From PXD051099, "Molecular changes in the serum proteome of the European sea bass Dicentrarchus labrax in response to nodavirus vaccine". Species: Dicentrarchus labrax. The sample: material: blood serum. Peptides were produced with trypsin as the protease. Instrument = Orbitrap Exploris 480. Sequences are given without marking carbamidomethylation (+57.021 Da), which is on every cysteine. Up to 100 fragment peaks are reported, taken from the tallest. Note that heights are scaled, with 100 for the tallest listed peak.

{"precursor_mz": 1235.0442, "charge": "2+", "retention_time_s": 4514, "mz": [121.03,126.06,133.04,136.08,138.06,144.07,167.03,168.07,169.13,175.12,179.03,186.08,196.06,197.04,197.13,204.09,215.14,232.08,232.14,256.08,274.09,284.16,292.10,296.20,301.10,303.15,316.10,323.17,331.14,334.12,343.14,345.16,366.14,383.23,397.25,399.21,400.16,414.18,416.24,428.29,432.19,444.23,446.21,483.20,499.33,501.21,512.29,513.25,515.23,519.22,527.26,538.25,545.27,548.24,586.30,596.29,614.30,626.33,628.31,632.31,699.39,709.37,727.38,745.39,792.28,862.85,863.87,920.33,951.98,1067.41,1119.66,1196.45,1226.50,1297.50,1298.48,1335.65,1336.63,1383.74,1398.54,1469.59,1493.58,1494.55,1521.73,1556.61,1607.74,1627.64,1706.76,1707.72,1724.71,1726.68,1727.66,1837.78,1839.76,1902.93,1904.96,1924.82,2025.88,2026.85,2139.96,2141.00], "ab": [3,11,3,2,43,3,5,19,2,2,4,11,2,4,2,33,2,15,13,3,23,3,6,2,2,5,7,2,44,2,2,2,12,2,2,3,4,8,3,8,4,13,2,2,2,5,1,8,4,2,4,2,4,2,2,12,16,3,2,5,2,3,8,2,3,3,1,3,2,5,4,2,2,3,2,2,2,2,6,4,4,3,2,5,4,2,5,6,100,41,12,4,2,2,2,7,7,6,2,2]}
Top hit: CAVITSIPASATTEFQCN[-17.0265]GMDGR 50%; else CAVITSIPASATTEFQ[-17.0265]CNGMDGR 20%
Positional isomers that this scan does not fully resolve.
Assigned peaks (first sequence):
y16+: 1724.71
b3+: 331.14
b6-H2O+: 614.30
b2+: 232.08
y2+: 232.14
b4+: 444.23
b7-H2O+: 727.38
y18+: 1924.82
y19+: 2025.88
y12+: 1398.54
y9+: 1067.41
b6+: 632.31
a3+: 303.15
y14+: 1556.61
y17+: 1837.78
b5+: 545.27
b5-H2O+: 527.26
y13+: 1469.59
y7+: 792.28
y8+: 920.33
y11+: 1297.50
a4+: 416.24
a1+: 133.04
y16++: 862.85
int IT: 215.14
y10+: 1196.45
y15+: 1627.64
int IT-H2O: 197.13
y1+: 175.12
b7+: 745.39